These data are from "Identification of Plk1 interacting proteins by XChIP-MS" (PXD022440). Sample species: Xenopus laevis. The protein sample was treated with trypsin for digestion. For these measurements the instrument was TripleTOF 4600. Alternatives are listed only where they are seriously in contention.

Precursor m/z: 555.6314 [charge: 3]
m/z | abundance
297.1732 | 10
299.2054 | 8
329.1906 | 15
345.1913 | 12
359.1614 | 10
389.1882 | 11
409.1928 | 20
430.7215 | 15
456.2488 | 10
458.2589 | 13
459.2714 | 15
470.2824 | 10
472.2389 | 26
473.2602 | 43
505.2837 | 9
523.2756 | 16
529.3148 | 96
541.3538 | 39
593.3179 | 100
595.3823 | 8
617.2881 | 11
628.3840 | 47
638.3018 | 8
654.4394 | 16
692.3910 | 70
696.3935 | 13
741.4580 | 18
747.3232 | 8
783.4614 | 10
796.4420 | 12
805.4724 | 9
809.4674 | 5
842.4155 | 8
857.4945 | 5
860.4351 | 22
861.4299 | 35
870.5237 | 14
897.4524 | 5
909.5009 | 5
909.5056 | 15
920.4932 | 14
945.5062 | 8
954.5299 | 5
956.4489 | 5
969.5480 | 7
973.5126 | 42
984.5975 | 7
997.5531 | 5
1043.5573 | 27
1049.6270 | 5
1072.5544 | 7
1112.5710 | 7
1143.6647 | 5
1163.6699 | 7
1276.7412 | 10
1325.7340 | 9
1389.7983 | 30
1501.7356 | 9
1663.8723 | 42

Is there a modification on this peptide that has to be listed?
Yes, it bears oxidation on M1 and oxidation on M12.

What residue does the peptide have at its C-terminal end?
R (arginine).

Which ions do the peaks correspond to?
409.1928 is y3 +M[+15.9949]SR, 593.3179 is y5 +AL, 692.3910 is y6 +V, 805.4724 is y7 +I, 920.4932 is y8 +D, 1389.7983 is y12, 389.1882 is b3 +M[+15.9949]QI, 617.2881 is b5 +LD, 860.4351 is b7 +KD, 430.7215 is b7(2+), 973.5126 is b8 +I, 1072.5544 is b9 +V, 345.1913 is y3-CH4SO, 529.3148 is y5-CH4SO, 628.3840 is y6-CH4SO, 984.5975 is y9-CH4SO, 842.4155 is b7-H2O, 359.1614 is internal DKD

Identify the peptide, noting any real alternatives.
M[+15.9949]QILDKDIVALM[+15.9949]SR (very high)

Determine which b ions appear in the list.
b3, b5, b7, b8 and b9.

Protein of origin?
DNA topoisomerase 2 (top2a.L, Q6INT0), residues 226 to 239; the same sequence is also encoded elsewhere (other genes: 1).

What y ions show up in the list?
y3, y5, y6, y7, y8 and y12.